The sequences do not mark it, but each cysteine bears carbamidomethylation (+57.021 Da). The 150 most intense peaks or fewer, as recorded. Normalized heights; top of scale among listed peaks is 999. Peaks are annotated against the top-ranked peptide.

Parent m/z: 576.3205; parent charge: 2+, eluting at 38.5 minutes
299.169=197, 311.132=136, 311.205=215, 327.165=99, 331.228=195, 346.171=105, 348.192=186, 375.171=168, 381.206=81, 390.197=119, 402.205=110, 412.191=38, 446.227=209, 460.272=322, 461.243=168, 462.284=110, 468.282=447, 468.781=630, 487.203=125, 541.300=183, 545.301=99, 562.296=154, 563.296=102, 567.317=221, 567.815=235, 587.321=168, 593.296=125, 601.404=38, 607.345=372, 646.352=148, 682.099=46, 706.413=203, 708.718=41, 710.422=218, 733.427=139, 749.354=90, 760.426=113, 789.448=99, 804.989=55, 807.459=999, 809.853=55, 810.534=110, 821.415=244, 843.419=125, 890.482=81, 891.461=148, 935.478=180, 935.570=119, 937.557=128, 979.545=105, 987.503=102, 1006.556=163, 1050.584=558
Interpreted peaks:
ion	m/z
y3+	331.228
y4+	460.272
y5+	607.345
y6+	706.413
y7+	807.459
y8+	935.570
y8++	468.282
y9+	1050.584
b4+	446.227
b5+	545.301
b7+	821.415
y7-H2O+	789.448
b3-H2O+	327.165
b7-H2O++	402.205
b9-H2O+	987.503
prec-H2O++	567.317
prec-NH3++	567.815
internal TVF	348.192
internal FELA	461.243
Proposed peptide: TDKTVFELAK
Confidence: very high, 99%
Close rivals: nothing close
Modified residues: none
Elemental formula: C52H86N12O17
Error: +2.7 ppm
Matched intensity: 52%
Backbone bonds with an ion: 7 of 9
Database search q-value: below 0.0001
Source protein: Aspartate--tRNA ligase (aspS, A5FKJ2)
Protein positions: 55-64
Observed mass: 1150.626 Da
Order not shown by the fragments: L8-K10

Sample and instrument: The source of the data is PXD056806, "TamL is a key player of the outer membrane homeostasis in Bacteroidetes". This sample is of Flavobacterium johnsoniae origin. Experimental condition: medium: CYE medium. Protein cleavage by trypsin. Run on timsTOF Pro.